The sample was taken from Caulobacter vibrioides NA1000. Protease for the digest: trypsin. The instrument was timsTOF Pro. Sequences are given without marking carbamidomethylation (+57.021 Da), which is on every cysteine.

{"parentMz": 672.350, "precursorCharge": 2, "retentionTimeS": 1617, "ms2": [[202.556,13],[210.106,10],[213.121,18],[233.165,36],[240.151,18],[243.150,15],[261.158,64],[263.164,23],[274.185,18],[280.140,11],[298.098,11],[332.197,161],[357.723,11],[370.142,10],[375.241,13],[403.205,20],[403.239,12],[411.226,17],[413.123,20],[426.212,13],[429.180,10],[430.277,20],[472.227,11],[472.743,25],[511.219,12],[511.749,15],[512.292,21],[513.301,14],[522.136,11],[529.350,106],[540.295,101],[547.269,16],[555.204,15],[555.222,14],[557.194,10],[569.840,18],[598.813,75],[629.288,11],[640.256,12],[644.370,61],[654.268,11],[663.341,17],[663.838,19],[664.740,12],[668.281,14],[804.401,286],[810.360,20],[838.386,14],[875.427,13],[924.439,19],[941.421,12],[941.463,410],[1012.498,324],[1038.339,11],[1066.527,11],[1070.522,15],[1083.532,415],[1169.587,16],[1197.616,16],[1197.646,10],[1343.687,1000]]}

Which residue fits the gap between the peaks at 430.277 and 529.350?
Here the gap is 99.073, a match for valine (V) with its residue mass of 99.068.

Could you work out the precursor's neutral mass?
Subtract 1.00728 from the m/z and multiply the result by 2: 1342.685 Da.

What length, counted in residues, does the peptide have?
Length: 12 residues.

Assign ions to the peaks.
233.165 a2+
243.150 b2-H2O+
261.158 b2+
274.185 y2+
280.140 int(AAH)
298.098 int(HC)
332.197 b3+
375.241 a4+
403.239 b4+
413.123 int(HCD)
430.277 y4+
529.350 y5+
540.295 b5+
598.813 y11++
644.370 y6+
663.341 p-H2O++
663.838 p-NH3++
804.401 y7+
924.439 y8-NH3+
941.463 y8+
1012.498 y9+
1066.527 y10-NH3+
1070.522 b10+
1083.532 y10+
1169.587 b11+
1343.687 p+

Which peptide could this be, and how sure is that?
FLAAHCDVGVVR
ID confidence: secure, 99%
Other candidates: none in contention

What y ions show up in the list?
y2, y4, y5, y6, y7, y8, y9, y10 and y11.